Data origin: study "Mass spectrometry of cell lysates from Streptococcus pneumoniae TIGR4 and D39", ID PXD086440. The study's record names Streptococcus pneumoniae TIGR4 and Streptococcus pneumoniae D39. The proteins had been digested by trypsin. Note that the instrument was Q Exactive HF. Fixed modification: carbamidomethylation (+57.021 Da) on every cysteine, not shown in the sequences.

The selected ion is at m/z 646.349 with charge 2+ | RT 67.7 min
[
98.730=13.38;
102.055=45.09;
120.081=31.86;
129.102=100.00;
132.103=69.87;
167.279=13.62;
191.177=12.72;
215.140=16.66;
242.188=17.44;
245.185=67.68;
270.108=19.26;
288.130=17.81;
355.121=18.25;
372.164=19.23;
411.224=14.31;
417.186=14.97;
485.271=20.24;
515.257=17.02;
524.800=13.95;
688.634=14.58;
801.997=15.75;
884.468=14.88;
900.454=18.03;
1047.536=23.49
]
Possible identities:
  IKQDQFGTELI [0.90]
PTMs: none | Molecular formula: C58H94N14O19 | Explained intensity: 46% | Backbone bonds with an ion: 4 of 10 | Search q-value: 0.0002 | Measured neutral mass: 1290.683 Da | Order not fixed by the main ion series: I1-K2, Q3-D4, Q5-E9
Fragment matches:
[
98.730=13.38 ?;
102.055=45.09 imm E;
120.081=31.86 imm F;
129.102=100.00 ?;
132.103=69.87 y1;
167.279=13.62 ?;
191.177=12.72 ?;
215.140=16.66 ?;
242.188=17.44 b2;
245.185=67.68 y2;
270.108=19.26 ?;
288.130=17.81 ?;
355.121=18.25 ?;
372.164=19.23 ?;
411.224=14.31 ?;
417.186=14.97 ?;
485.271=20.24 b4;
515.257=17.02 b9-18^2;
524.800=13.95 ?;
688.634=14.58 ?;
801.997=15.75 ?;
884.468=14.88 ?;
900.454=18.03 b8-18;
1047.536=23.49 ?
]